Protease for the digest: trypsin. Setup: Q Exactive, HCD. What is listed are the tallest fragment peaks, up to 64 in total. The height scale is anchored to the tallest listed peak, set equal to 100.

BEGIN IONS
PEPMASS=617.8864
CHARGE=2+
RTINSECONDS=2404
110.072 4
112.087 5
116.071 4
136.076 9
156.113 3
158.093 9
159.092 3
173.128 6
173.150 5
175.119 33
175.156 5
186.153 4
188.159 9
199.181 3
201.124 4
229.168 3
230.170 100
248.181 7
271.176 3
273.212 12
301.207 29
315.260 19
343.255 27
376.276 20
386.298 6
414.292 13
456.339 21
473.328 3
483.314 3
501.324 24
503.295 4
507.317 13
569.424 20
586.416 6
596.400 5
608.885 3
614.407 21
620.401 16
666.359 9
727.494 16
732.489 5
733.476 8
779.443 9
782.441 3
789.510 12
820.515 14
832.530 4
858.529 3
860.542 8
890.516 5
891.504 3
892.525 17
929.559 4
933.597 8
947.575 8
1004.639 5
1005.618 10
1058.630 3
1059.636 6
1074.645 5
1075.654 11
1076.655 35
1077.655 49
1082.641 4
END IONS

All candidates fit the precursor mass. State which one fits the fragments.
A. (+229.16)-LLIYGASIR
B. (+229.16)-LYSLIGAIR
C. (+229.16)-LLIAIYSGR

(+229.16)-LLIYGASIR, labeled A. Matches among the b and y ions: 12 for A, 4 for B and 7 for C.

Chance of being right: 0.90
Marked peaks: immonium R-17 112.09; immonium Y 136.08; y1-17 158.09; y1 175.12; tag ion 230.17; y2-17 271.18; a1 315.26; b1 343.26; b2 456.34; y5 503.30; b3 569.42; parent-18^2+ 608.89; y6 666.36; b4 732.49; y7 779.44; b5 789.51; b6 860.54; y8 892.53; b7-18 929.56; b7 947.58